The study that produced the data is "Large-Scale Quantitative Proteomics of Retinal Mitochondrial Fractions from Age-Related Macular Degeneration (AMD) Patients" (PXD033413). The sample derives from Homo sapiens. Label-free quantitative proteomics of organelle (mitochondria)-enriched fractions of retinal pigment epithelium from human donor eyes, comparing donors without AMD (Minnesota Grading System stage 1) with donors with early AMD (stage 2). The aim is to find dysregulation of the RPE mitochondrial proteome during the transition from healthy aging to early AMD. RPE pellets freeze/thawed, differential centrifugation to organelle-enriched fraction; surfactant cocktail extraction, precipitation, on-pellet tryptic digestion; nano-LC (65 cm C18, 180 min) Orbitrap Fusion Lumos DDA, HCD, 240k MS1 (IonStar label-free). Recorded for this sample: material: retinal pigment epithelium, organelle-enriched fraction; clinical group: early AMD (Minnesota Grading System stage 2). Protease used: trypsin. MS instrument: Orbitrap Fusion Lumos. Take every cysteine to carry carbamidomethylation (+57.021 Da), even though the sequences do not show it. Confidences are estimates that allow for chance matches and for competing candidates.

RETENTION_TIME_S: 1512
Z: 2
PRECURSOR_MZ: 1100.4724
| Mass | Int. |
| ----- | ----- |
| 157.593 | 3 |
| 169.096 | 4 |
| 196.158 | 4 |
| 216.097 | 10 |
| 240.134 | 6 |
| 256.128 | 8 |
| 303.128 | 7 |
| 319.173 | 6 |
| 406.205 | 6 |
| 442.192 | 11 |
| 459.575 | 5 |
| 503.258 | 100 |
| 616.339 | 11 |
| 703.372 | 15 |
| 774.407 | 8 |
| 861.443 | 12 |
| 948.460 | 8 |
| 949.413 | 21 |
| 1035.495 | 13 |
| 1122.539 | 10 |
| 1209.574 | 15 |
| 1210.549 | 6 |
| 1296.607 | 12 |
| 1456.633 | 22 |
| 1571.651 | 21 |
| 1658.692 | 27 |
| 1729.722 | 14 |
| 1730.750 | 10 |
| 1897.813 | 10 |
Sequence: SQSPAASDCSSSSSSASLPSSGR
Posterior probability: 0.99
Modifications: only the fixed ones | Mass error: -2.0 ppm | Explained intensity: 93% | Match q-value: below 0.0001 | Source protein: BAG family molecular chaperone regulator 3 (BAG3, O95817) | Position in protein: 171-193 | Organism: Homo sapiens
Peak labels: y5 = 503.258, y17 = 1658.692, y15 = 1456.633, y16 = 1571.651, y20++ = 949.413, y13 = 1209.574, y7 = 703.372, y18 = 1729.722, y11 = 1035.495, y14 = 1296.607, y9 = 861.443, y6 = 616.339, PAASD internal = 442.192, y20 = 1897.813, y12 = 1122.539, b2 = 216.097, y10 = 948.460, SPA internal = 256.128, y8 = 774.407, b3 = 303.128, PAA internal = 240.134, y4 = 406.205, y3 = 319.173, PA internal = 169.096